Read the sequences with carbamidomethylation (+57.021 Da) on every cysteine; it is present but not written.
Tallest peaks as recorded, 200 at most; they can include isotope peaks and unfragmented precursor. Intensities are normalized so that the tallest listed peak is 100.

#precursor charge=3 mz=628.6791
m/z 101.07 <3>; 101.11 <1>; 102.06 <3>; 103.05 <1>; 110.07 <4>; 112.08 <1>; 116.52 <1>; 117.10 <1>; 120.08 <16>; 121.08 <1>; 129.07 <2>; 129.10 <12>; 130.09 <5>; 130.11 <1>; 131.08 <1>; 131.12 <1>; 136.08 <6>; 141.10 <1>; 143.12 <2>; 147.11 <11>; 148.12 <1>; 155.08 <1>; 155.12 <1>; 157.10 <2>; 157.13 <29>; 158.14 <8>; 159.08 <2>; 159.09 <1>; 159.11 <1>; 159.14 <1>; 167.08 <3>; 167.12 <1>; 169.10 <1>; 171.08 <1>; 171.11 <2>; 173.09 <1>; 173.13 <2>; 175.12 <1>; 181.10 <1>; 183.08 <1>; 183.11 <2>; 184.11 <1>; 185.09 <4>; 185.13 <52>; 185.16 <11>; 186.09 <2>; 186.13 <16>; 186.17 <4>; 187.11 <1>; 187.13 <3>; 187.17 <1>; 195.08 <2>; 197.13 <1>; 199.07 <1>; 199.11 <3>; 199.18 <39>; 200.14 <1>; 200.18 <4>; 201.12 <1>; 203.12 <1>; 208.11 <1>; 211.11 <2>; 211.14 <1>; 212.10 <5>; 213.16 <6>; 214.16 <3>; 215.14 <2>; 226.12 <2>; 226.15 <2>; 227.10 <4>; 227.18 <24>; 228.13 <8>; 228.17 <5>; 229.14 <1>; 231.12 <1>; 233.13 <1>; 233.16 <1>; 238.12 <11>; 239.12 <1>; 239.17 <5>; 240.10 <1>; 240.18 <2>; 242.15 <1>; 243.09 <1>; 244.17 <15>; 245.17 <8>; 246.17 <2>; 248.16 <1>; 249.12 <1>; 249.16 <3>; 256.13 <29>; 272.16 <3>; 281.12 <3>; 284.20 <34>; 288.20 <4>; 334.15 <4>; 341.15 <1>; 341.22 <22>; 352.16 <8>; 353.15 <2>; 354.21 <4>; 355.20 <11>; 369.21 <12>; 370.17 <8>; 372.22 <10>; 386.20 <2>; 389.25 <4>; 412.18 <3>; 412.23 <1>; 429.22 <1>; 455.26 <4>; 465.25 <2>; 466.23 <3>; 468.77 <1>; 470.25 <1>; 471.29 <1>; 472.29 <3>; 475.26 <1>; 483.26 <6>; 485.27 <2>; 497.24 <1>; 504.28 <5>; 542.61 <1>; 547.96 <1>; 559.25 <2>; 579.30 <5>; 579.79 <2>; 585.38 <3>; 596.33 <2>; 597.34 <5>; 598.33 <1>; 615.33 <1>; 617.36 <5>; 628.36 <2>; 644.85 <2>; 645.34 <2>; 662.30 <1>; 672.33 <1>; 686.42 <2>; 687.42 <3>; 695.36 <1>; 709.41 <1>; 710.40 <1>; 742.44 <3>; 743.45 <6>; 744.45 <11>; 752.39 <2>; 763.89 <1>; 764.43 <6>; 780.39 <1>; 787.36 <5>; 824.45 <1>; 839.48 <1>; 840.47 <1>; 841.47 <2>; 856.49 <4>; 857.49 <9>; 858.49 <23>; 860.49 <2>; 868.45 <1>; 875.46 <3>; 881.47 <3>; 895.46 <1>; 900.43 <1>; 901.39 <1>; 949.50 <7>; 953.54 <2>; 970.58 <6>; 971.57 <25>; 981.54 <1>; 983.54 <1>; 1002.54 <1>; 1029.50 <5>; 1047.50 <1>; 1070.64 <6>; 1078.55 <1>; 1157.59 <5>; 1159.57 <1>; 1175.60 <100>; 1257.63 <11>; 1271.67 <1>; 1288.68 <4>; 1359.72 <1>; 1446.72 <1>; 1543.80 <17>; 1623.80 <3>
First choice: ILNPSAIPEGQFIDNKK - high, 99%
Mods: none
Calculated monoisotopic mass: 1883.0153 Da
Mass error: +0.1 ppm
Matched intensity: 43%
Source protein: Slow myosin heavy chain 2 (smyhc2, B6IDE1)
Location: 727-743
Organism: Danio rerio
Peak annotations: 147.11: y1 +K; 389.25: y3 +NK; 504.28: y4 +D; 617.36: y5 +I; 764.43: y6 +F; 949.50: y8 +GQ; 475.26: y8++; 1078.55: y9 +E; 1175.60: y10 +P; 1288.68: y11 +I; 644.85: y11++; 1359.72: y12 +A; 1543.80: y14 +PS; 227.18: b2 +IL; 341.22: b3 +N; 596.33: b6 +PSA; 129.10: y1-H2O; 130.09: y1-NH3; 372.22: y3-NH3; 875.46: y7-NH3; 1157.59: y10-H2O; 579.30: y10-H2O++; 579.79: y10-NH3++; 1271.67: y11-NH3; 763.89: y14-NH3++; 199.18: a2; 238.12: int(PSA-H2O); 256.13: int(PSA); 272.16: int(SAI); 369.21: int(PSAI); 370.17: int(NPSA); 412.18: int(PEGQ); 559.25: int(PEGQF); 672.33: int(PEGQFI); 101.07: imm Q; 101.11: imm K; 102.06: imm E; 120.08: imm F; 121.08: imm F M+1; 130.11: y1-H2O M+1; 148.12: y1 M+1; 200.18: a2 M+1; 239.12: int(PSA-H2O) M+1

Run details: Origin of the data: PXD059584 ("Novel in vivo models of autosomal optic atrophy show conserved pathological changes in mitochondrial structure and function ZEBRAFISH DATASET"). Sample: Danio rerio. Experimental condition: material: larval heads. Proteins were cut into peptides with trypsin. Instrument used: Q Exactive. The software merged each recognised isotope cluster into one peak at charge 1.